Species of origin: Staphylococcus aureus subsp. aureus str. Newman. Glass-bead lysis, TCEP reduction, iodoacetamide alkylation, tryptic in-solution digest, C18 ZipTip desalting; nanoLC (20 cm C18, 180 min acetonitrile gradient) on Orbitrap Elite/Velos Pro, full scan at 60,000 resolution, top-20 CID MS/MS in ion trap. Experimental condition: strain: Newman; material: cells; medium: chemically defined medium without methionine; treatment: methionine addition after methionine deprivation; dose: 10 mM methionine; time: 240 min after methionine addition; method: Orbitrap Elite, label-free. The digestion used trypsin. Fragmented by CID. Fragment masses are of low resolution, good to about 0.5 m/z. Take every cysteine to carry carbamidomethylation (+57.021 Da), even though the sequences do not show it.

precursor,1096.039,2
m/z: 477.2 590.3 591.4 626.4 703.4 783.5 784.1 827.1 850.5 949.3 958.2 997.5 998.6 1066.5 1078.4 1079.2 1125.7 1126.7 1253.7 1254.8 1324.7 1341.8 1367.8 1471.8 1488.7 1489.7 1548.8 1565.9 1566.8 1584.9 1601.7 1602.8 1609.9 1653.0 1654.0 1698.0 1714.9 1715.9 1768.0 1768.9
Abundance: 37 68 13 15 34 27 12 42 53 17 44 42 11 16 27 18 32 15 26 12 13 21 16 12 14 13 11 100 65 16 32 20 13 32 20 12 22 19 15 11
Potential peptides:
  LYFDSPTNQQFFILSNEK | 99%
Theoretical neutral mass: 2190.0633 Da
Intensity explained: 89%
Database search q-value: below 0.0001
Protein match: Aromatic amino acid beta-eliminating lyase (NWMN_1228, A0A0H3K8H1)
Location: 291-308
Measured neutral mass: 2190.063 Da
Order taken from the database: L1-Y2, P6-T7, S15-K18
Annotation:
- 477.2: y4+
- 590.3: y5+
- 591.4: y5+ iso1
- 626.4: b5+
- 703.4: y6+
- 783.5: y13++
- 827.1: y14++
- 850.5: y7+
- 958.2: y16++
- 997.5: y8+
- 998.6: y8+ iso1
- 1066.5: b9+
- 1125.7: y9+
- 1126.7: y9+ iso1
- 1253.7: y10+
- 1254.8: y10+ iso1
- 1324.7: b11-NH3+
- 1341.8: b11+
- 1367.8: y11+
- 1471.8: b12-NH3+
- 1488.7: b12+
- 1489.7: b12+ iso1
- 1548.8: y13-NH3+
- 1565.9: y13+
- 1566.8: y13+ iso1
- 1601.7: b13+
- 1602.8: b13+ iso1
- 1653.0: y14+
- 1654.0: y14+ iso1
- 1714.9: b14+
- 1715.9: b14+ iso1
- 1768.0: y15+
- 1768.9: y15+ iso1